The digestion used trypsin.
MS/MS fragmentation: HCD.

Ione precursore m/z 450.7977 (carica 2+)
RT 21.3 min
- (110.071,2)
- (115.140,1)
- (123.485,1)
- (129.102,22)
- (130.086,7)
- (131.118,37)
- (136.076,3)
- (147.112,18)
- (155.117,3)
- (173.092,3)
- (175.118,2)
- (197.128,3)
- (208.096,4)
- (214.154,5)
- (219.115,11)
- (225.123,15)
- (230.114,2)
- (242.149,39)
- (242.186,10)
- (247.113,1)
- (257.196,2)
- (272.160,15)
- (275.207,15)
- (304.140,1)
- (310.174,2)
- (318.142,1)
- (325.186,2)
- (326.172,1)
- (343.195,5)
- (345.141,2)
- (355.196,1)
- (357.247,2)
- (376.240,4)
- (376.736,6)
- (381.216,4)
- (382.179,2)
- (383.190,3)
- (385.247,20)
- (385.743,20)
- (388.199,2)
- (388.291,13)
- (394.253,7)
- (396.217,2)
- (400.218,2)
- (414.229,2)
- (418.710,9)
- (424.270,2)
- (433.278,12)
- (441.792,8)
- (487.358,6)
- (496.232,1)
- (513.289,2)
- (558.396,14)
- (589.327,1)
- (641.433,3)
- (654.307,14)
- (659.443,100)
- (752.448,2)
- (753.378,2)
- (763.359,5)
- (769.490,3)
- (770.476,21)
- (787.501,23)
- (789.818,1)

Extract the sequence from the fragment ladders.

Precursor record: m/z 450.7977 | charge 2+ | neutral mass 899.581 Da.

y-ion series, C-terminus onward, starting at 19.018 (water plus a proton):
y1 147.112: +128.094 = K
y2 275.207: +128.095 = K
y3 388.291: +113.084 = L/I
y4 487.358: +99.067 = V
y5 558.396: +71.038 = A
y6 659.443: +101.047 = T
y7 787.501: +128.058 = Q
Subtracting the last y ion from MH+: 113.09 = L/I

b fragments, read from the N-terminus, starting with one proton (1.007):
b2 242.149: +241.142 = tentatively L/I + Q, order unknown
b3 343.195: +101.046 = T
b4 414.229: +71.034 = A

Match: LQTAVLKK, calculated mass 899.580 Da. Caveat: nothing in these steps tells L from I.

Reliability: 0.99
Matched peaks:
* 129.102 = y(1)-H2O
* 130.086 = y(1)-NH3
* 147.112 = y(1)
* 173.092 = int(TA)
* 214.154 = a(2)
* 225.123 = b(2)-NH3
* 230.114 = int(QT)
* 242.149 = b(2)
* 242.186 = int(LK)
* 257.196 = y(2)-H2O
* 272.160 = int(TAV)
* 275.207 = y(2)
* 325.186 = b(3)-H2O
* 326.172 = b(3)-NH3
* 343.195 = b(3)
* 385.247 = y(7)-H2O(2+)
* 385.743 = y(7)-NH3(2+)
* 388.291 = y(3)
* 394.253 = y(7)(2+)
* 400.218 = int(QTAV)
* 414.229 = b(4)
* 441.792 = p-H2O(2+)
* 487.358 = y(4)
* 558.396 = y(5)
* 641.433 = y(6)-H2O
* 659.443 = y(6)
* 769.490 = y(7)-H2O
* 770.476 = y(7)-NH3
* 787.501 = y(7)